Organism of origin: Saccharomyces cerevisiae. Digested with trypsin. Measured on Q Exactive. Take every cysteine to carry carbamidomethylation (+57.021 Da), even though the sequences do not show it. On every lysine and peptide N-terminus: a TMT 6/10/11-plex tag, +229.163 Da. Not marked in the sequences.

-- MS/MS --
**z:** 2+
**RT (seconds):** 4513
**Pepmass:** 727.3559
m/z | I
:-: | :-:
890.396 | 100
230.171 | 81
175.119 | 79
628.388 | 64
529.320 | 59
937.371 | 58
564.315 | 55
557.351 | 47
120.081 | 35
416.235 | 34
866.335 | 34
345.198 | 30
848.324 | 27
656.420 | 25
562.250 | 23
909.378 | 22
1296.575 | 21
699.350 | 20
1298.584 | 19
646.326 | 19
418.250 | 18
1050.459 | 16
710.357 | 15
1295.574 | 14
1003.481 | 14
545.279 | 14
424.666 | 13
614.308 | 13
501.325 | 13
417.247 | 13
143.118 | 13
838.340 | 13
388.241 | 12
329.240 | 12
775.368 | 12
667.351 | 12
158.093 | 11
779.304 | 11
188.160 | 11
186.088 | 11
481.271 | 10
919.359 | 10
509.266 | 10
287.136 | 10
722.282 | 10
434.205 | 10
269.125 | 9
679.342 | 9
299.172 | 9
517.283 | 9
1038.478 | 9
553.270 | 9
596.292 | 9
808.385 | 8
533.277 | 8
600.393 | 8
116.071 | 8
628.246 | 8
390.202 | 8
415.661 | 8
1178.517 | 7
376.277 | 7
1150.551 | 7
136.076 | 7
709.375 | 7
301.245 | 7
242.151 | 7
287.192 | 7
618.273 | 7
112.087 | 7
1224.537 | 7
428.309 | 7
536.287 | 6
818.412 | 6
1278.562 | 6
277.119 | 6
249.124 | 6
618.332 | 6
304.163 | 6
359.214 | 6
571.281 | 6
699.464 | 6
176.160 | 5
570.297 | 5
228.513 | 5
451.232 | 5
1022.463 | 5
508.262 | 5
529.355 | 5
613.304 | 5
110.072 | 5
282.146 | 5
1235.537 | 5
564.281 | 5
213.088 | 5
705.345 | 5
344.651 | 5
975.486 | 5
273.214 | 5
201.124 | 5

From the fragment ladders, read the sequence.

The uncharged mass of the precursor at m/z 727.3559 (2+) is 1452.697 Da.

y series (read from the C-terminus; start 19.018, water plus a proton):
y1 175.119: +156.101 = R
y2 304.163: +129.044 = E
y3 451.232: +147.069 = F
y4 564.315: +113.083 = L/I
y5 679.342: +115.027 = D
y6 808.385: +129.043 = E
y8 1038.478: +230.093 = possibly E + T, or M + V
From the final y ion to the full peptide (MH+): 415.23 = possibly W, or A + D, or E + G, after taking off the terminal +229.16

Reading from the N-terminal end, the b series starts at a proton (1.007):
b1 287.192: +286.185 = G with the terminal +229.16
b2 416.235: +129.043 = E
b3 517.283: +101.048 = T
b4 646.326: +129.043 = E
b5 775.368: +129.042 = E
b6 890.396: +115.028 = D
b7 1003.481: +113.085 = L/I
b8 1150.551: +147.070 = F
What remains between the final b ion and the whole peptide (MH+, less water)? 285.14 = possibly E + R, or V + W

The matched peptide is GETEEDIFER, calculated mass 1452.694 Da. These steps cannot tell L from I.

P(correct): 99%
Fragment annotation: 112.087 [R-NH3 immonium], 120.081 [F immonium], 158.093 [y1-NH3], 175.119 [y1], 230.171 [intact tag], 287.136 [y2-NH3], 287.192 [b1], 304.163 [y2], 388.241 [a2], 390.202 [internal IFE], 416.235 [b2], 434.205 [y3-NH3], 451.232 [y3], 517.283 [b3], 564.315 [y4], 618.332 [a4], 646.326 [b4], 679.342 [y5], 775.368 [b5], 808.385 [y6], 890.396 [b6], 975.486 [a7], 1003.481 [b7], 1038.478 [y8], 1150.551 [b8]